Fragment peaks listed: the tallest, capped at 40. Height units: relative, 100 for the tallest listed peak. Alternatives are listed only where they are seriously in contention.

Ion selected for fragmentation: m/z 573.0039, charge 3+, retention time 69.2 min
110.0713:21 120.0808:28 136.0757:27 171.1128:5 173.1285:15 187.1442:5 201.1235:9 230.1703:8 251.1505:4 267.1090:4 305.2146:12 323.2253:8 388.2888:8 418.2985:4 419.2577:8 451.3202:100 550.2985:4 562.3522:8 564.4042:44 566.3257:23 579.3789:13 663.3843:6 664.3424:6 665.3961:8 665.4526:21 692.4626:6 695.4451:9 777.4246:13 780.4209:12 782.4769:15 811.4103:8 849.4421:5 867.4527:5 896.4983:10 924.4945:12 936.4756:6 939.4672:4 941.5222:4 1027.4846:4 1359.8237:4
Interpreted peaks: {"y1 +K[TMTpro]": 451.3202, "y2 +L": 564.4042, "y3 +T": 665.4526, "b2 +IG": 171.1128, "b6": 663.3843, "b7 +N": 777.4246, "b8 +F": 924.4945, "a8": 896.4983, "internal LH": 251.1505, "internal HE": 267.1090, "immonium H": 110.0713, "immonium F": 120.0808, "cleaved tag": 305.2146}
Call: IGILHENFQTLK[TMTpro]
Conf.: 99%
Alternative assignments: none found
PTMs: a TMTpro tag on K12; Molecular formula: C73[13C]7H130N18[15N]2O21; Precursor mass error: +0.2 ppm; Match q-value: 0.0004; Organism: Rattus norvegicus; Measured neutral mass: 1715.990 Da

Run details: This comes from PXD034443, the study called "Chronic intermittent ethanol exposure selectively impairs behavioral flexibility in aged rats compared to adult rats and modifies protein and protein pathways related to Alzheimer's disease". The sample is from Rattus norvegicus. The sample: material: hippocampus; time: young adult (8 weeks old at start); tmt mix: ethanol gavage and water gavage rats; fraction: 6. The digestion used trypsin. Acquisition instrument: Q Exactive HF.